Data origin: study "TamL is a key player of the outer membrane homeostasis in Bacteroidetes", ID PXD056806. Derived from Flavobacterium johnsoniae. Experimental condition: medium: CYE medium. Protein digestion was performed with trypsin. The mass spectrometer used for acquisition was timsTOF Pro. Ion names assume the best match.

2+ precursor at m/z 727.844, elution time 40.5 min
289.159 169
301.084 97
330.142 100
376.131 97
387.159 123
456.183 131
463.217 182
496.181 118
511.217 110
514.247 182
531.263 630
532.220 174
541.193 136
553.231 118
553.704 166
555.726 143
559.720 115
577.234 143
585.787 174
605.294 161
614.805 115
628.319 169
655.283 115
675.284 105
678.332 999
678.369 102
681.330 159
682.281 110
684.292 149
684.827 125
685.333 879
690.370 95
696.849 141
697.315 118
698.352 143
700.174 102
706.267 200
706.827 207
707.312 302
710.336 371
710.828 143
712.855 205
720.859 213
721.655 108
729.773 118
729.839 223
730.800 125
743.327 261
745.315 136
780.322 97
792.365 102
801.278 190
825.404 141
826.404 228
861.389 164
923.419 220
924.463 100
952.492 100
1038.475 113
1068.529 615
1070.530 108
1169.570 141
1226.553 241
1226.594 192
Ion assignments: y2 +NR 289.159, y5 +NGA 531.263, y6 +F 678.332, y7 +F 825.404, y8 +V 924.463, y10 +GS 1068.529, y11 +T 1169.570, y12 +G 1226.594, b4 387.159, b10 1038.475, y12-NH3²⁺ 605.294, int NGTG 330.142
What it could be: {"NNGTGSVFFNGANR": "99%"}
Modified residues: none | Molecular formula: C61H91N21O21 | Share of listed intensity explained: 28% | Bonds covered: 9 of 13 | Source protein: TonB-dependent Receptor Plug Domain (SAMN05444388_10978, A0A1M5S0F2) | Residues: 430-443 | Taxon: Flavobacterium johnsoniae | Measured neutral mass: 1453.673 Da | Specificity: one end was not made by the enzyme | Order not shown by the fragments: G5-S6, G11-A12, N13-R14